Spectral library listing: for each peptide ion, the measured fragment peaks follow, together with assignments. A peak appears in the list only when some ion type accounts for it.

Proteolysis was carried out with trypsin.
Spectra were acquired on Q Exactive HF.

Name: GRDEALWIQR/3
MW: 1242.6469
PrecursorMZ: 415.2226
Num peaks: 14
158.092 14 y(1)-NH3
159.092 100 Imm-W
175.119 68 y(1)
242.150 14 internal IQ
286.151 27 y(2)-NH3
303.178 42 y(2)
329.155 18 b(3)
430.203 19 a(4)
458.198 62 b(4)
501.242 19 a(5)
529.236 57 b(5)
602.339 42 y(4)
614.325 47 a(6)
642.320 29 b(6)
Certainty: high, 99%

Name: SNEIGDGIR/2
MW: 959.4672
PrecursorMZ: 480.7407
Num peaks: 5
175.119 100 y(1)
202.083 61 b(2)
345.224 55 y(3)
517.272 62 y(5)
630.361 47 y(6)
Certainty: high, 99%